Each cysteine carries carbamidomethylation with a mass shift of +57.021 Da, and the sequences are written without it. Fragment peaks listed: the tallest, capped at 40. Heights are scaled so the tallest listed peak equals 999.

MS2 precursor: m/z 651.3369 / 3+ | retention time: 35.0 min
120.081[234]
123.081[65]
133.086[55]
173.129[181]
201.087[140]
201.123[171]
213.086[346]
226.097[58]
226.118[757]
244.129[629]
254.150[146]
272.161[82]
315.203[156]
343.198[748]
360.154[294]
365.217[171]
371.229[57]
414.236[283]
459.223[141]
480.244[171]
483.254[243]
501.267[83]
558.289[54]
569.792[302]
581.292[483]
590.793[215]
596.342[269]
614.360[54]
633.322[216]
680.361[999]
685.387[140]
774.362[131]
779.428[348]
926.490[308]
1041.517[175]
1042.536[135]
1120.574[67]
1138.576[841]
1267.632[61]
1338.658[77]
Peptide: [+43.0058]-SLVASLAEPDFVVTDFAK
Confidence: very high
Other candidates: none found
Elemental formula: C89H138N20O29 | Source protein: Ubiquitin-like modifier-activating enzyme 1 (UBA1, P22314) | Location: 305-322 | Organism: Homo sapiens | Measured neutral mass: 1950.989 Da
Interpreted peaks:
680.36 → y6
1138.58 → y10
226.12 → b2-H2O
343.20 → b3
244.13 → b2
581.29 → y5
779.43 → y7
213.09 → internal-PD
926.49 → y8
569.79 → y10²⁺
360.15 → internal-PDF
414.24 → b4
596.34 → b6-H2O
483.25 → b5-H2O
120.08 → immonium F
1041.52 → y9
365.22 → y3
201.12 → y2-NH3
480.24 → y4
315.20 → a3
254.15 → internal-ASL-H2O
459.22 → internal-PDFV
201.09 → internal-AE
685.39 → b7
501.27 → b5
272.16 → internal-ASL
1338.66 → y12
1120.57 → y10-H2O
371.23 → internal-LVAS
558.29 → internal-PDFVV

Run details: organism=Homo sapiens. Sample conditions: run type: fraction series; strain: HEK293; material: cells; fraction: 02. The digest was prepared with trypsin. The peptide ions were fragmented by HCD.